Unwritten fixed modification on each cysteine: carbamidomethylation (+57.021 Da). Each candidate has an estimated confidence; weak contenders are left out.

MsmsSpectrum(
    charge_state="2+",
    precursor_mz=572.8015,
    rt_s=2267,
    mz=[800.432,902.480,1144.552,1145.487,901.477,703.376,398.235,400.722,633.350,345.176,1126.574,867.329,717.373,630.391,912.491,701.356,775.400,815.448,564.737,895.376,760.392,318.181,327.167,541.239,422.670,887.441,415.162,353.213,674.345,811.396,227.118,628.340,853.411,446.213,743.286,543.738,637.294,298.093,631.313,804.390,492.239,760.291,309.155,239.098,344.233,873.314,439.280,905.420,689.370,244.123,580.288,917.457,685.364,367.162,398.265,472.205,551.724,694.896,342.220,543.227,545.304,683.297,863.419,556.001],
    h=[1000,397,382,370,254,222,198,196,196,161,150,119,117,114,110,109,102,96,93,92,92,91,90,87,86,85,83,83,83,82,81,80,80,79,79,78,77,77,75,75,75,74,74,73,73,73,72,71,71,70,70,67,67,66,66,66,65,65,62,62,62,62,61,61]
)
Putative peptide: DKTPASFGPPK 99%
Mods: none
Molecular formula: C52H81N13O16
Precursor error: -3.5 ppm
Matched intensity: 30%
Bonds covered: 6 of 10
Protein match: ADP-ribosylation factor guanine nucleotide-exchange factor sec72 (sec72, Q9P7V5)
Protein positions: 221-231
Neutral mass: 1143.588 Da
Stretches of unproven order: D1-K2, A5-S6, P9-K11
Matched peaks:
800.432 → y8
901.477 → y9
703.376 → y7
398.235 → y4
400.722 → y8 2+
345.176 → b3
327.167 → b3-H2O
804.390 → b8
685.364 → y7-H2O
545.304 → y5

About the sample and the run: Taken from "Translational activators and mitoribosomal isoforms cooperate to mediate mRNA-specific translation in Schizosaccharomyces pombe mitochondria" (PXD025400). Sample organism: Schizosaccharomyces pombe 927. The study identifies translational activators (Cbp7, Cbp8) and partners controlling Cytb and Cox1 synthesis in fission yeast mitochondria. cMyc-tagged Cbp7, Mrh5 and Ppr4 were immunoprecipitated from mitochondrial extracts, with an untagged wild type as control, and co-purifying proteins were identified by LC-MS/MS. Sample details: material: mitochondria; extract: anti-cMyc immunoprecipitate. Digestion enzyme: trypsin. MS used: timsTOF Pro.